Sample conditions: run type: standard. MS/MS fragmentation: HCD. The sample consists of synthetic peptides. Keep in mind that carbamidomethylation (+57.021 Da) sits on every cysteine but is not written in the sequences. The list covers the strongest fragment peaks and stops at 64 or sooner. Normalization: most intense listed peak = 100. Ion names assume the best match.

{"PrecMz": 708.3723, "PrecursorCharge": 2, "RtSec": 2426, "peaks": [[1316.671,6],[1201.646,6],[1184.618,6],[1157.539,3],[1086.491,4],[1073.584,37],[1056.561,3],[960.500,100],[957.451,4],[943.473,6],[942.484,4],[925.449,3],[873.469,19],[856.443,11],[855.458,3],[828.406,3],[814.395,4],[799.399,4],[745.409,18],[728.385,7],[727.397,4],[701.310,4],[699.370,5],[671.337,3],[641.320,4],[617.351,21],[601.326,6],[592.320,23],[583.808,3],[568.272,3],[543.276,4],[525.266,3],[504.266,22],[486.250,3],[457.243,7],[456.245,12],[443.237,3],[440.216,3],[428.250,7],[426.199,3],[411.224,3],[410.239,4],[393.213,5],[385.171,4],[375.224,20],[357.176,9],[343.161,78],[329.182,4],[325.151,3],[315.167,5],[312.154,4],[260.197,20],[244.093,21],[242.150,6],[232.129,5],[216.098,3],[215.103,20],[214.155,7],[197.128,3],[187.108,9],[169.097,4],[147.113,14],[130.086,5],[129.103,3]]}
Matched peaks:
mz,ion
147.11,y1
260.20,y2
375.22,y3
504.27,y4
617.35,y5
745.41,y6
873.47,y7
960.50,y8
1073.58,y9
1201.65,y10
601.33,y10 2+
1316.67,y11
215.10,b2
343.16,b3
456.25,b4
543.28,b5
671.34,b6
799.40,b7
129.10,y1-H2O
130.09,y1-NH3
727.40,y6-H2O
728.39,y6-NH3
855.46,y7-H2O
856.44,y7-NH3
942.48,y8-H2O
943.47,y8-NH3
1056.56,y9-NH3
1184.62,y10-NH3
592.32,y10-H2O 2+
325.15,b3-H2O
525.27,b5-H2O
187.11,a2
315.17,a3
428.25,a4
699.37,prec-H2O 2+
214.16,QL-CO internal
216.10,SQ internal
242.15,QL internal
244.09,DQ internal
329.18,QLS internal
357.18,DQL internal
457.24,QLSQ internal
Top candidate: VDQLSQQLEDLK
Confidence: high, 99%
Theoretical neutral mass: 1414.7304 Da
Error: -0.2 ppm
Matched intensity: 88%
Bonds covered: 11 of 11
Neutral mass: 1414.730 Da
Order not shown by the fragments: none